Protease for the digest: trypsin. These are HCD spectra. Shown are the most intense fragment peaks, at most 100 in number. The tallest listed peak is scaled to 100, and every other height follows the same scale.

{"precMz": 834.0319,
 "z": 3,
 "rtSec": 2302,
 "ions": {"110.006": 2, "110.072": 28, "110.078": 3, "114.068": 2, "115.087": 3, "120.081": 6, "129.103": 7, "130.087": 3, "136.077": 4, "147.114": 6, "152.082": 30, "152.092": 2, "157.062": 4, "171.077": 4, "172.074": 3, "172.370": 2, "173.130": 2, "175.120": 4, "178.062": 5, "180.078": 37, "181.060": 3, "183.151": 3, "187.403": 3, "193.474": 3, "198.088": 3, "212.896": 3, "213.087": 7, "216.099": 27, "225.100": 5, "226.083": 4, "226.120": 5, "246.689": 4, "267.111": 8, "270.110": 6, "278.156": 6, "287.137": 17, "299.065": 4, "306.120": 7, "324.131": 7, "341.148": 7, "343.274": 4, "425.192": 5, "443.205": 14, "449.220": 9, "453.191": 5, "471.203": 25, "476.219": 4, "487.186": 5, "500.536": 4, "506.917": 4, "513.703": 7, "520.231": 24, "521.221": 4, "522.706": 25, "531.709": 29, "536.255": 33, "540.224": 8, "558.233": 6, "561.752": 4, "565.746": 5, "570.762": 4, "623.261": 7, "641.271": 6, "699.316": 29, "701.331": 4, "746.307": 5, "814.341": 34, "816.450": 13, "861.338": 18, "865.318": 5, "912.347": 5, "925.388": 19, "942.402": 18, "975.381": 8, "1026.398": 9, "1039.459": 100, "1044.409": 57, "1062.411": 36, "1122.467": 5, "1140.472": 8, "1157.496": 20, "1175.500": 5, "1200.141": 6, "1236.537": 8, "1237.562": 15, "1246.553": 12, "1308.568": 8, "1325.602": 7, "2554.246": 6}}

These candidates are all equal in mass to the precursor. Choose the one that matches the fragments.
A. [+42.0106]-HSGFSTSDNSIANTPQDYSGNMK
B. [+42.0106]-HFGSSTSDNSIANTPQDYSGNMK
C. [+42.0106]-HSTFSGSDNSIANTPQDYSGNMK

It's A: [+42.0106]-HSGFSTSDNSIANTPQDYSGNMK. The counts of b and y ions that match are 23 for A, 21 for B and 20 for C.

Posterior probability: 0.99
Fragment assignments: 147.114 is y1 +K, 278.156 is y2 +M, 449.220 is y4 +GN, 536.255 is y5 +S, 699.316 is y6 +Y, 814.341 is y7 +D, 942.402 is y8 +Q, 1039.459 is y9 +P, 520.231 is y9(2+), 570.762 is y10(2+) +T, 1325.602 is y12 +AN, 180.078 is b1 +[+42.0106]-H, 267.111 is b2 +S, 324.131 is b3 +G, 471.203 is b4 +F, 558.233 is b5 +S, 746.307 is b7 +TS, 861.338 is b8 +D, 975.381 is b9 +N, 1062.411 is b10 +S, 531.709 is b10(2+), 1175.500 is b11 +I, 1246.553 is b12 +A, 129.103 is y1-H2O, 130.087 is y1-NH3, 925.388 is y8-NH3, 561.752 is y10-H2O(2+), 1236.537 is y11-H2O, 1308.568 is y12-NH3, 306.120 is b3-H2O, 453.191 is b4-H2O, 540.224 is b5-H2O, 641.271 is b6-H2O, 1044.409 is b10-H2O, 522.706 is b10-H2O(2+), 1157.496 is b11-H2O, 152.082 is a1, 443.205 is a4, 172.074 is GN internal, 198.088 is NT-H2O internal, 216.099 is NT internal, 226.120 is PQ internal, 287.137 is ANT internal, 341.148 is PQD internal, 110.072 is imm. H, 120.081 is imm. F, 136.077 is imm. Y